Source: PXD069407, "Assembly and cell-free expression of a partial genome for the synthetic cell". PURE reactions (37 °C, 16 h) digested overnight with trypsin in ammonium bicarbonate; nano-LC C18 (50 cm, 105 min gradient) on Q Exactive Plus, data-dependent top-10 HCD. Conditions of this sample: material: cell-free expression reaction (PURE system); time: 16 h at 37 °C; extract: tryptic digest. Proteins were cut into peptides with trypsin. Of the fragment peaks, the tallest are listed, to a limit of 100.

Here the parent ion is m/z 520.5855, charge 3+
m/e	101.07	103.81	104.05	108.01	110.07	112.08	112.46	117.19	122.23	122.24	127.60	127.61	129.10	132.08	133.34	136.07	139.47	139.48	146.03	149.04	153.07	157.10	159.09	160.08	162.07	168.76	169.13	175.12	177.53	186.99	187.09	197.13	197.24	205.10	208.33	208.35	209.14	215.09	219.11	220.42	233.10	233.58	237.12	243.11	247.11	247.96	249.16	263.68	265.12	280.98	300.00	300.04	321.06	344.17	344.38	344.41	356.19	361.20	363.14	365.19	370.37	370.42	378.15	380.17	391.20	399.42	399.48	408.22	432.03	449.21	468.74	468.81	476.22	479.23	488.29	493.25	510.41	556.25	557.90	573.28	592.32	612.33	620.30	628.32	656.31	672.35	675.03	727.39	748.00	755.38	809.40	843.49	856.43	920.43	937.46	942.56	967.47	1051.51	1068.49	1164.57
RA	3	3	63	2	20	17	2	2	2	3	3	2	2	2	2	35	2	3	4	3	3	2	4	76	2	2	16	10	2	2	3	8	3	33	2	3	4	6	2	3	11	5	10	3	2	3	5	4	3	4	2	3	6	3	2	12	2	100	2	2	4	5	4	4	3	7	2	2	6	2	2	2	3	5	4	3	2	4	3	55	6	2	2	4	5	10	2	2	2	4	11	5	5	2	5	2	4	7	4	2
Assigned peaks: 101.07 Imm-Q, 104.05 Imm-M, 110.07 Imm-H, 136.07 Imm-Y, 159.09 Imm-W, 169.13 VP-28 internal, 175.12 y1, 197.13 VP internal, 205.10 a2, 215.09 b2-18, 233.10 b2, 237.12 TY-28 internal, 243.11 NQ internal, 247.11 TY-18 internal, 265.12 TY internal, 344.17 y2-17, 356.19 LNQ internal, 361.20 y2, 365.19 QHV internal, 378.15 b3-18, 380.17 NQH internal, 391.20 YLN internal, 476.22 y3, 479.23 NQHV internal, 493.25 LNQH internal, 556.25 y4-17, 573.28 y4, 672.35 y5, 809.40 y6, 920.43 y7-17, 937.46 y7, 1051.51 y8
Peptide matches:
1. MTYLNQHVPDWR	99%
PTMs: none
Molecular formula: C70H102N20O19S
Error: -0.3 ppm
Matched intensity: 60%
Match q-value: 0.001
Precursor neutral mass: 1558.735 Da
Termini: one end was not made by the enzyme